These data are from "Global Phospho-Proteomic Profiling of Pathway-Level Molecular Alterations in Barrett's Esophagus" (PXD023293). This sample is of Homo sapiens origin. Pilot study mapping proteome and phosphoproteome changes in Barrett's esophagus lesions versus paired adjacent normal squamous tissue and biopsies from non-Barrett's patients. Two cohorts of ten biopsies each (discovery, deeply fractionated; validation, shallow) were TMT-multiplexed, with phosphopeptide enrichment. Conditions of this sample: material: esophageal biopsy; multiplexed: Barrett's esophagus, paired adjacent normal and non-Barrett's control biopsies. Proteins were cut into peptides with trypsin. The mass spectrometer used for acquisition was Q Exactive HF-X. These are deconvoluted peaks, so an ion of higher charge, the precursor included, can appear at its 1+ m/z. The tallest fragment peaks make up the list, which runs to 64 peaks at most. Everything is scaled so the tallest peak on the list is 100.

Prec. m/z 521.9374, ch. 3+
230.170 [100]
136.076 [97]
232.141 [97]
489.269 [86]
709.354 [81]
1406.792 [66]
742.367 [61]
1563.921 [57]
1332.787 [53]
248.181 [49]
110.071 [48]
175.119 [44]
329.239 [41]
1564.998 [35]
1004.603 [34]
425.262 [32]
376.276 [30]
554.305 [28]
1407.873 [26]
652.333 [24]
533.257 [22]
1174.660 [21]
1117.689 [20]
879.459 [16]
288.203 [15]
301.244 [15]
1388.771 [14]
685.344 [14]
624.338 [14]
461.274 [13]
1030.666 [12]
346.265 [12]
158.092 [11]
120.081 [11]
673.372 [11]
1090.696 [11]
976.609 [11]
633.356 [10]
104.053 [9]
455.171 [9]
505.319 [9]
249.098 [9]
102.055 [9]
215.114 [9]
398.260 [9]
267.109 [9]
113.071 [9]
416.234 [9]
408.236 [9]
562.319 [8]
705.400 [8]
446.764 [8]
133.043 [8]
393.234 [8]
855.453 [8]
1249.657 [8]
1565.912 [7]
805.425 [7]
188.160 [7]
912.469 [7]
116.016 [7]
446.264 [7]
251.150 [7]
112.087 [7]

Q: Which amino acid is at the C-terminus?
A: R, that is, arginine.

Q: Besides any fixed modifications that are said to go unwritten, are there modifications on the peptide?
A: Yes, record a TMT 6/10/11-plex tag on the N-terminus and carbamidomethylation on C2.

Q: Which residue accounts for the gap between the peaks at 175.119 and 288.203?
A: The match is leucine or isoleucine (L/I): gap 113.084, residue mass 113.084.

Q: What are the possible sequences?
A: [TMT6plex]-VC[Carbamidomethyl]YGLGMEHLR [99%]

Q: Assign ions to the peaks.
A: Imm-E at 102.06 | Imm-M at 104.05 | Imm-H at 110.07 | Imm-R-NH3 at 112.09 | Imm-C(cam) at 133.04 | Imm-Y at 136.08 | y1-NH3 at 158.09 | y1 at 175.12 | intact tag at 230.17 | EH-H2O internal at 249.10 | HL internal at 251.15 | EH internal at 267.11 | y2 at 288.20 | a1 at 301.24 | b1 at 329.24 | y3-NH3 at 408.24 | y3 at 425.26 | GMEH internal at 455.17 | a2 at 461.27 | b2 at 489.27 | y4 at 554.31 | a3 at 624.34 | b3 at 652.33 | y5 at 685.34 | b4 at 709.35 | y6 at 742.37 | y7 at 855.45 | b6 at 879.46 | y8 at 912.47

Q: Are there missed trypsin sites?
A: None present.

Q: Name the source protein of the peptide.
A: Receptor tyrosine-protein kinase erbB-2 (ERBB2, P04626), residues 341 to 351.

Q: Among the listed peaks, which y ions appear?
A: y1, y2, y3, y4, y5, y6, y7 and y8.